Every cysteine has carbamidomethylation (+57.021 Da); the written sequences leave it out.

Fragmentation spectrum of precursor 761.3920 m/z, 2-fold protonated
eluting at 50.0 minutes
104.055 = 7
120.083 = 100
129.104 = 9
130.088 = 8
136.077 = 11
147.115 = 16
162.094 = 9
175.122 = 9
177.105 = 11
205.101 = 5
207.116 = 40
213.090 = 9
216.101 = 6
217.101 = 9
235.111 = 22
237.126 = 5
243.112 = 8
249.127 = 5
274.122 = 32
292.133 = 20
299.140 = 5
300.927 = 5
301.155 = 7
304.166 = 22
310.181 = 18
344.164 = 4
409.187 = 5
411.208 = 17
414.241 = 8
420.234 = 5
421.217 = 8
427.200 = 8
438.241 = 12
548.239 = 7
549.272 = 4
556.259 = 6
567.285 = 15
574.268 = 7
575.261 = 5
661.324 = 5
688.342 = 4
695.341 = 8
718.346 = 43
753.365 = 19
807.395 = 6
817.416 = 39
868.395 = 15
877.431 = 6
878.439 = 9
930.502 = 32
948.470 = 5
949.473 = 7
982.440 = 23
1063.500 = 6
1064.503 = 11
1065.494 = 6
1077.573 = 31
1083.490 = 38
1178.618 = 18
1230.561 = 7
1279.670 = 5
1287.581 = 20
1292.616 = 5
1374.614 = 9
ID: AGNTTFIVGIEDER 0.99
Modified residues: none
Molecular formula: C65H104N18O24
Theoretical neutral mass: 1520.7471 Da
Precursor mass error: +14.7 ppm
Share of listed intensity explained: 39%
Bonds covered: 10 of 13
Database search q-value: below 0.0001
Protein match: Cyclic-di-AMP receptor (CKN69_07375, A0A4R9CJ64)
Taxon: Carnobacterium divergens
Precursor neutral mass: 1520.769 Da
Residues whose order the peaks leave open: A1-N3, E11-D12
Fragment ions:
104.055 = 7 <n/a>
120.083 = 100 <F immonium>
129.104 = 9 <n/a>
130.088 = 8 <n/a>
136.077 = 11 <n/a>
147.115 = 16 <n/a>
162.094 = 9 <n/a>
175.122 = 9 <y1>
177.105 = 11 <n/a>
205.101 = 5 <n/a>
207.116 = 40 <n/a>
213.090 = 9 <n/a>
216.101 = 6 <n/a>
217.101 = 9 <n/a>
235.111 = 22 <n/a>
237.126 = 5 <n/a>
243.112 = 8 <b3>
249.127 = 5 <n/a>
274.122 = 32 <n/a>
292.133 = 20 <n/a>
299.140 = 5 <n/a>
300.927 = 5 <n/a>
301.155 = 7 <n/a>
304.166 = 22 <y2>
310.181 = 18 <n/a>
344.164 = 4 <b4>
409.187 = 5 <n/a>
411.208 = 17 <n/a>
414.241 = 8 <n/a>
420.234 = 5 <n/a>
421.217 = 8 <n/a>
427.200 = 8 <b5-H2O>
438.241 = 12 <n/a>
548.239 = 7 <y4>
549.272 = 4 <n/a>
556.259 = 6 <n/a>
567.285 = 15 <n/a>
574.268 = 7 <b6-H2O>
575.261 = 5 <n/a>
661.324 = 5 <y5>
688.342 = 4 <b7-NH3>
695.341 = 8 <n/a>
718.346 = 43 <y6>
753.365 = 19 <n/a>
807.395 = 6 <n/a>
817.416 = 39 <y7>
868.395 = 15 <n/a>
877.431 = 6 <n/a>
878.439 = 9 <n/a>
930.502 = 32 <y8>
948.470 = 5 <n/a>
949.473 = 7 <n/a>
982.440 = 23 <n/a>
1063.500 = 6 <n/a>
1064.503 = 11 <n/a>
1065.494 = 6 <n/a>
1077.573 = 31 <y9>
1083.490 = 38 <n/a>
1178.618 = 18 <y10>
1230.561 = 7 <n/a>
1279.670 = 5 <y11>
1287.581 = 20 <n/a>
1292.616 = 5 <n/a>
1374.614 = 9 <n/a>

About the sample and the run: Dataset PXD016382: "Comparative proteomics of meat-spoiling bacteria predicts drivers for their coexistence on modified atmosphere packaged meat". The sample: material: bacterial cells; medium: meat simulation medium; time: exponential growth phase. The proteins had been digested by trypsin. Tandem mass spectra were obtained on Q Exactive HF-X by means of HCD fragmentation.